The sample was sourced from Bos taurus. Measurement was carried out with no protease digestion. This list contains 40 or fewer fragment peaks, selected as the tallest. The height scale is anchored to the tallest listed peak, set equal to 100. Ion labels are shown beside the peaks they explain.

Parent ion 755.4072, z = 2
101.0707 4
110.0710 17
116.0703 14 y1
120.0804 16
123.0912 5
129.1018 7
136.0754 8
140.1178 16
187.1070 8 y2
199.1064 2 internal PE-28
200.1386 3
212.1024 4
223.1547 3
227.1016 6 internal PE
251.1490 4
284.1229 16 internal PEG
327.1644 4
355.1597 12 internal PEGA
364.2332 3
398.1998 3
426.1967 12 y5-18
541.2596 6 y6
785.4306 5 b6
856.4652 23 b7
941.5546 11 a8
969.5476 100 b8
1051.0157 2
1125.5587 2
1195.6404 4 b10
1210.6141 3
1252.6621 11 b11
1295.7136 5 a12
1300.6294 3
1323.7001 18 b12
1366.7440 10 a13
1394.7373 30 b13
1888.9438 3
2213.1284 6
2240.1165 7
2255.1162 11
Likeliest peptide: RWSLLEALPEGAAP
Match probability: 0.99
Mods: none
Mass error: +0.7 ppm
Explained intensity: 69%
From protein: Gamma-interferon-inducible lysosomal thiol reductase (IFI30, A6QPN6)
Location: 23-36
Protein's organism: Bos taurus